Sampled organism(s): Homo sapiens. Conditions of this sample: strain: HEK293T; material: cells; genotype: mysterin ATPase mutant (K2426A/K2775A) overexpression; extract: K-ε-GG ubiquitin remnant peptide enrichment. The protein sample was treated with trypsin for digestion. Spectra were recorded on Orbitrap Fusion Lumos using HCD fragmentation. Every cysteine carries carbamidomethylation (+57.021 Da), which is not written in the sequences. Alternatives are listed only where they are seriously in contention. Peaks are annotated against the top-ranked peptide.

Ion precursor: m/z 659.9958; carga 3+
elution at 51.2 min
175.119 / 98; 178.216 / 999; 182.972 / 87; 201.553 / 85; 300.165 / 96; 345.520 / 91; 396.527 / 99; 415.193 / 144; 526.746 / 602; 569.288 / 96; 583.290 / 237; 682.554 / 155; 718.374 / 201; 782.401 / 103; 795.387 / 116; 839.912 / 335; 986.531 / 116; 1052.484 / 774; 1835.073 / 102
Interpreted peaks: 175.119 is y(1), 300.165 is b(2), 415.193 is b(3), 526.746 is y(8)++, 583.290 is y(9)++, 782.401 is y(13)++, 795.387 is y(6), 839.912 is y(14)++, 1052.484 is y(8)
Rank 1: GK[+114.0429]DELGVLPCQHAFHR
Reliability: 90%
Competing matches: none found
Modified residues: a diglycine remnant of ubiquitin on K2
Calculated monoisotopic mass: 1976.9639 Da
Error: +0.8 ppm
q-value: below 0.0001
Measured neutral mass: 1976.966 Da